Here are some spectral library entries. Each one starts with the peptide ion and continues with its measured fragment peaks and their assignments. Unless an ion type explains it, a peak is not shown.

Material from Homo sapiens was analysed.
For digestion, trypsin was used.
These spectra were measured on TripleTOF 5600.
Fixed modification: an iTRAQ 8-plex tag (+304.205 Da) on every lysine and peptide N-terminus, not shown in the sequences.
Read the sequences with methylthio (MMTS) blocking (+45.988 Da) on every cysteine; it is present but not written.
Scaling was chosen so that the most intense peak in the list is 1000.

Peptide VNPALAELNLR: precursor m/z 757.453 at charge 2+
175.121/60 [y1];305.212/73 [cleaved tag];314.179/18 [y5-NH3++];376.292/54 [a1];404.279/275 [b1];482.259/18 [internal PALAE];515.325/77 [y4];518.323/187 [b2]
686.417/36 [b4];715.411/56 [y6];799.508/23 [b5];828.496/50 [y7];996.580/269 [y9];999.586/40 [b7];1092.634/14 [y10-H2O];1110.621/267 [y10]
1513.896/1000 [precursor]
Estimated confidence: 99%

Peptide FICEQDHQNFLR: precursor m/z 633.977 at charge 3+
110.070/1000 [imm. H];175.120/355 [y1];305.215/213 [cleaved tag];424.294/264 [a1];435.264/355 [y3];452.279/980 [b1];549.316/496 [y4];565.375/757 [b2]
660.350/425 [y5-NH3];677.380/638 [y5];733.325/142 [b9++];1057.531/142 [y8]
Estimated confidence: 99%

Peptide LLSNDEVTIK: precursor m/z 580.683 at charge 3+
183.113/48 [internal LS-H2O];201.124/32 [internal LS];202.080/43 [internal SN];305.213/158 [cleaved tag];390.301/75 [a1];418.296/493 [b1];451.314/1000 [y1];531.377/198 [b2]
564.400/166 [y2];590.409/27 [a3];600.391/42 [b3-H2O];618.409/68 [b3];665.449/163 [y3];764.515/38 [y4];847.483/134 [b5];976.532/213 [b6]
1075.577/29 [b7];1158.617/41 [b8-H2O]
Estimated confidence: 99%

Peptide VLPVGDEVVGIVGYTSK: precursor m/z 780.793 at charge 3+
136.075/184 [imm. Y];171.112/106 [internal GI];369.179/190 [internal PVGD];376.288/100 [a1];404.284/825 [b1];451.319/553 [y1];498.221/148 [internal PVGDE];517.360/1000 [b2]
538.351/408 [y2];639.402/327 [y3];713.482/171 [b4];802.464/263 [y4];841.486/65 [y5-H2O];859.488/820 [y5];885.522/251 [b6];958.552/271 [y6]
1014.577/860 [b7];1095.640/60 [b8-H2O];1113.643/627 [b8];1212.711/211 [b9];1269.727/763 [b10];1382.828/86 [b11]
Estimated confidence: 99%

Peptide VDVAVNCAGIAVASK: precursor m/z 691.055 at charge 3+
242.152/126 [internal AGI];404.281/360 [b1];451.318/1000 [y1];519.310/287 [b2];538.346/450 [y2];609.387/520 [y3];618.375/338 [b3];689.416/496 [b4]
708.448/309 [y4];779.495/295 [y5];788.482/182 [b5];902.524/225 [b6];1179.591/703 [b9]
Estimated confidence: 99%